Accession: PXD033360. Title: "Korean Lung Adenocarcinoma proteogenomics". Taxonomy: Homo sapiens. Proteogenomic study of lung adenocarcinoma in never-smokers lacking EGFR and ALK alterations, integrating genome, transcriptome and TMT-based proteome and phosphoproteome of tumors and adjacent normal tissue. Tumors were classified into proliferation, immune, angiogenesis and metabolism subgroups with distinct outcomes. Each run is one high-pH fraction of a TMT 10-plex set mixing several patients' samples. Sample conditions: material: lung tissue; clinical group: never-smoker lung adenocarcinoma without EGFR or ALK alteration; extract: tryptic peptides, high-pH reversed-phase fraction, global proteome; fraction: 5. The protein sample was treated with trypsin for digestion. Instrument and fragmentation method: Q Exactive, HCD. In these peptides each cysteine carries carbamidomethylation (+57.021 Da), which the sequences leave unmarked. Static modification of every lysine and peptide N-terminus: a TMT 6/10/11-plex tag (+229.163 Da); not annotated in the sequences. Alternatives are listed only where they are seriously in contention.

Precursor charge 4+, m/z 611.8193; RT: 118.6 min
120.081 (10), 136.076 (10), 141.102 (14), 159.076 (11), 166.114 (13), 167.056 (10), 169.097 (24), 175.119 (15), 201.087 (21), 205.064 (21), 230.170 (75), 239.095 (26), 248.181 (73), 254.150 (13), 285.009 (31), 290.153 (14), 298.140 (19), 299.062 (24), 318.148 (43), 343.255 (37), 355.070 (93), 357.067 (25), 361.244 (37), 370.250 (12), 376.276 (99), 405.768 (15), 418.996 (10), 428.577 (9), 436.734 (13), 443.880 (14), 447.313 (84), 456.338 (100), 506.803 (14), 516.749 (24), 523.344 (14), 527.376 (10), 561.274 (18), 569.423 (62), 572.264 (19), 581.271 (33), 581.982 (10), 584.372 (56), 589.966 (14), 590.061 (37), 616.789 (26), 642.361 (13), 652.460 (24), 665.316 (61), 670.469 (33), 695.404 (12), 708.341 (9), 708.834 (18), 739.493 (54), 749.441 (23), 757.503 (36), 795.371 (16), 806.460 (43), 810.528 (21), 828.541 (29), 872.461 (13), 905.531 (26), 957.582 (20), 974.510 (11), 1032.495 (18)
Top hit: LIITSAEASPAECCQHAK
ID confidence: confident
Lower-ranked matches: none
Modified residues: only the fixed ones | Chemical formula: C98[13C]8H176N26[15N]2O33S2 | Backbone bonds with an ion: 16 of 17 | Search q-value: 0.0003 | From protein: GTPase-activating protein and VPS9 domain-containing protein 1 (GAPVD1, Q14C86) | Protein positions: 58-75 | Species: Homo sapiens | Order not shown by the fragments: C14-Q15
Peaks accounted for: 376.276 is y1; 447.313 is y2; 584.372 is y3; 872.461 is y5; 436.734 is y5++; 1032.495 is y6; 516.749 is y6++; 581.271 is y7++; 616.789 is y8++; 665.316 is y9++; 443.880 is y9+++; 708.834 is y10++; 343.255 is b1; 456.338 is b2; 569.423 is b3; 670.469 is b4; 757.503 is b5; 828.541 is b6; 957.582 is b7; 695.404 is y4-NH3; 572.264 is y7-H2O++; 652.460 is b4-H2O; 739.493 is b5-H2O; 810.528 is b6-H2O; 141.102 is int PA-CO; 159.076 is int SA; 169.097 is int PA; 201.087 is int AE; 298.140 is int PAE; 230.170 is cleaved tag